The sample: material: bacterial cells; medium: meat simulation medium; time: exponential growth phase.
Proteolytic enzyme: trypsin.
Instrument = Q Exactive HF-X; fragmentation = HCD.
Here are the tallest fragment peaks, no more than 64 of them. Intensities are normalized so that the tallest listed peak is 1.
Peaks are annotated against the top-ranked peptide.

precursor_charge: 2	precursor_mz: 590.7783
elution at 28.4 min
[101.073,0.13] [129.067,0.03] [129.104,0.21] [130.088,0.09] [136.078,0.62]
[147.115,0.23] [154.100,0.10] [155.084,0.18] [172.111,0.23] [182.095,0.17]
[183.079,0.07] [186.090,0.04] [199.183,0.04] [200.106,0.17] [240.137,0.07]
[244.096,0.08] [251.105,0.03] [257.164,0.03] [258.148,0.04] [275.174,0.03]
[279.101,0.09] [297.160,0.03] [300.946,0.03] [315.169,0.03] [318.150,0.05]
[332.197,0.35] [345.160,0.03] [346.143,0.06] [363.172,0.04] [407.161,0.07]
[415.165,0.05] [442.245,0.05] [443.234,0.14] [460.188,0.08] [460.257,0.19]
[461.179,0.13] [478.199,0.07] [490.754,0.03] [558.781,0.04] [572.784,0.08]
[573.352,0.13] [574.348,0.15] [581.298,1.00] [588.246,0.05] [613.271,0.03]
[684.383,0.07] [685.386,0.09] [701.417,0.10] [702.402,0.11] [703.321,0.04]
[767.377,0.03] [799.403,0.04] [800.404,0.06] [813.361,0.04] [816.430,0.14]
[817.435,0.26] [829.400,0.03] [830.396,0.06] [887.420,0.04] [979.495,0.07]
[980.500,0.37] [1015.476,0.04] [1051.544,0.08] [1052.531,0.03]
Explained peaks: 147.115 (y1 +K), 613.271 (y5), 240.137 (b2 +[-17.0265]-QK), 130.088 (y1-NH3)
Sequence: [-17.0265]-QKQAEGM[+15.9949]FDK [probable]
Mods: cyclisation to pyroglutamate on the N-terminus and oxidation on M7 | Molecular formula: C50H77N13O18S | Precursor mass error: +16.1 ppm | Explained intensity: 6% | Bonds covered: 3 of 9 | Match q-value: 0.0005 | Protein: CsbD family protein (CKN69_06385, A0A2R8A3H7) | Precursor neutral mass: 1179.542 Da